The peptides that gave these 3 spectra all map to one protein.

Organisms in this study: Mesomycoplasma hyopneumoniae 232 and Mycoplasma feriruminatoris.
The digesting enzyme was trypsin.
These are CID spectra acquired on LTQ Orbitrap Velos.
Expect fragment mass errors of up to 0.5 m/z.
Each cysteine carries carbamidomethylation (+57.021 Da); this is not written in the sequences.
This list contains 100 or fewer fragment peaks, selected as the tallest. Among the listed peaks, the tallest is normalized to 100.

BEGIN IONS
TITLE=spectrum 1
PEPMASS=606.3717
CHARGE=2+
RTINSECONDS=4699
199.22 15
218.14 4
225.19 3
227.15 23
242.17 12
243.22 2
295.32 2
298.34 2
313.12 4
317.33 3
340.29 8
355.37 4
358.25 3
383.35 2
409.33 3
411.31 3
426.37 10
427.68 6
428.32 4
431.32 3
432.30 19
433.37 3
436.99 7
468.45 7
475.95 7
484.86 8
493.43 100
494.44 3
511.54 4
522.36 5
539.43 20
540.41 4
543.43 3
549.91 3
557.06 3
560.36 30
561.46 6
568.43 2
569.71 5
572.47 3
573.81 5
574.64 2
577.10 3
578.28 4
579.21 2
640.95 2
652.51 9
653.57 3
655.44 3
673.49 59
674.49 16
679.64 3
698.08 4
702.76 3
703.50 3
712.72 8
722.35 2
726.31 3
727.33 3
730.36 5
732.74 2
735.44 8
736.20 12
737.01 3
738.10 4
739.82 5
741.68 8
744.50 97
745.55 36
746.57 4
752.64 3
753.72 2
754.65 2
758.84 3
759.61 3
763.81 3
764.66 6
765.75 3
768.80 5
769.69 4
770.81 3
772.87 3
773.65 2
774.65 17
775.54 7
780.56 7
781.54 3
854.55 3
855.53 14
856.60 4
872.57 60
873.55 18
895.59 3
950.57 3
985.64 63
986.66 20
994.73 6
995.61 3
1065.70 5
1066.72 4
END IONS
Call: LIIQAIQDVAK (99%)
Fragment annotation: a(2) at 199.22, y(2) at 218.14, b(2) at 227.15, y(3) at 317.33, b(3) at 340.29, y(4) at 432.30, y(4) iso1 at 433.37, b(4) at 468.45, y(9) 2+ at 493.43, b(5)-NH3 at 522.36, b(5) at 539.43, b(5) iso1 at 540.41, y(5) at 560.36, y(5) iso1 at 561.46, b(6) at 652.51, b(6) iso1 at 653.57, y(6)-H2O at 655.44, y(6) at 673.49, y(6) iso1 at 674.49, y(7) at 744.50, y(7) iso1 at 745.55, b(7) at 780.56, b(7) iso1 at 781.54, y(8)-H2O at 854.55, y(8)-NH3 at 855.53, y(8)-NH3 iso1 at 856.60, y(8) at 872.57, y(8) iso1 at 873.55, b(8) at 895.59, y(9) at 985.64, y(9) iso1 at 986.66, b(9) at 994.73, b(9) iso1 at 995.61, b(10) at 1065.70, b(10) iso1 at 1066.72

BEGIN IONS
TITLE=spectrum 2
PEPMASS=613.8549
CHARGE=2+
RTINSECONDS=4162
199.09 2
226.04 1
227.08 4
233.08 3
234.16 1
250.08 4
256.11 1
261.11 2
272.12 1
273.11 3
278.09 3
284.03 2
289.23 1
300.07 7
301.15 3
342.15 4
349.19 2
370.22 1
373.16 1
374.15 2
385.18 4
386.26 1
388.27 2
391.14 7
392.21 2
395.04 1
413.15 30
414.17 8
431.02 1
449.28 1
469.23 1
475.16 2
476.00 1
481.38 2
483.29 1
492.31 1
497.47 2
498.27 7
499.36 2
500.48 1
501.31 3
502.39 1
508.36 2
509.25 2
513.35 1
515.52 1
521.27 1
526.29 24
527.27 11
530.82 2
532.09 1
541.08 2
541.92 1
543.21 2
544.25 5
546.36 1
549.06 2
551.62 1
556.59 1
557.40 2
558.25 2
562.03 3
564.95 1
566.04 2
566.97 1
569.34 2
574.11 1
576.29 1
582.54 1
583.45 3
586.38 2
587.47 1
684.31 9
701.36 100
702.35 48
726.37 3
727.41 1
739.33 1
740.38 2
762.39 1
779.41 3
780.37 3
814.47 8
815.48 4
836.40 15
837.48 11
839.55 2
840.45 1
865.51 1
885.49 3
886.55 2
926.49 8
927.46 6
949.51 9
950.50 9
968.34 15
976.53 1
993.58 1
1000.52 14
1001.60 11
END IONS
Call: IIDAIPELQSK (99%)
Fragment annotation: a(2) at 199.09, b(2) at 227.08, b(3) at 342.15, a(4) at 385.18, b(4) at 413.15, b(4) iso1 at 414.17, y(4) at 475.16, a(5) at 498.27, b(5) at 526.29, b(5) iso1 at 527.27, y(10) 2+ at 557.40, y(5)-H2O at 586.38, y(6)-NH3 at 684.31, y(6) at 701.36, y(6) iso1 at 702.35, y(7) at 814.47, y(7) iso1 at 815.48, y(8) at 885.49, y(9) at 1000.52, y(9) iso1 at 1001.60

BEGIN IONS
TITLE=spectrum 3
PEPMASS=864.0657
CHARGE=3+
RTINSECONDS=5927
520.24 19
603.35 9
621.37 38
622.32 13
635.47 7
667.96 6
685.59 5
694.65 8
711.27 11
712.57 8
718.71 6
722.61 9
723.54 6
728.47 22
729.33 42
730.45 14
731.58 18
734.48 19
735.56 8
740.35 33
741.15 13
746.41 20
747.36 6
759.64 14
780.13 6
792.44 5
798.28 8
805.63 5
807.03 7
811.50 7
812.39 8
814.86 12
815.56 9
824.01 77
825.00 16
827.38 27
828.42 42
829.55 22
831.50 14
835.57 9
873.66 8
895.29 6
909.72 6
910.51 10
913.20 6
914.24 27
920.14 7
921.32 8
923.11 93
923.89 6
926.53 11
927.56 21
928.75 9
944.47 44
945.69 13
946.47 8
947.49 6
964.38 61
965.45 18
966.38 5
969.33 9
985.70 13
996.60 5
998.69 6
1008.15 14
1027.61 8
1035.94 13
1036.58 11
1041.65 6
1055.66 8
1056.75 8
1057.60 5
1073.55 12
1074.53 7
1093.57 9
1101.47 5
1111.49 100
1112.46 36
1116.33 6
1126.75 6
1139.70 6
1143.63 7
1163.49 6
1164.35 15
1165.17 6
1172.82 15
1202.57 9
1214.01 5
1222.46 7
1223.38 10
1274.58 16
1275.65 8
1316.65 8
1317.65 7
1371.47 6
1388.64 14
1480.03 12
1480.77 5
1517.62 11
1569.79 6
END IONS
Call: VFNTNGIVVEENYFDDLTDEEK (99%)
Fragment annotation: y(4) at 520.24, y(5) at 621.37, y(5) iso1 at 622.32, b(7)-H2O at 728.47, b(7)-NH3 at 729.33, b(7)-NH3 iso1 at 730.45, b(13)-H2O 2+ at 731.58, y(6) at 734.48, y(6) iso1 at 735.56, b(13) 2+ at 740.35, b(7) at 746.41, b(7) iso1 at 747.36, y(12) 2+ at 759.64, y(13)-H2O 2+ at 814.86, y(13) 2+ at 824.01, b(8)-H2O at 827.38, b(8)-NH3 at 828.42, b(8)-NH3 iso1 at 829.55, y(14) 2+ at 873.66, y(15) 2+ at 923.11, b(9)-H2O at 926.53, b(9)-NH3 at 927.56, b(9)-NH3 iso1 at 928.75, b(9) at 944.47, y(8) at 964.38, y(8) iso1 at 965.45, b(17) 2+ at 985.70, y(17) 2+ at 1008.15, b(18) 2+ at 1035.94, b(10) at 1073.55, b(10) iso1 at 1074.53, b(19) 2+ or y(9)-H2O at 1093.57, y(9) at 1111.49, y(9) iso1 at 1112.46, y(20) 2+ at 1172.82, b(11) at 1202.57, y(10) at 1274.58, y(10) iso1 at 1275.65, b(12) at 1316.65, b(12) iso1 at 1317.65, y(11) at 1388.64, y(12) at 1517.62

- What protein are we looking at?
  Transcription termination/antitermination protein NusA (nusA, Q5ZZV4, Mesomycoplasma hyopneumoniae).

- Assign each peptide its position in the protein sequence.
  LIIQAIQDVAK (19-29), VFNTNGIVVEENYFDDLTDEEK (73-94), IIDAIPELQSK (236-246).

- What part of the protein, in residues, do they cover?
  44 of 614 residues (7%).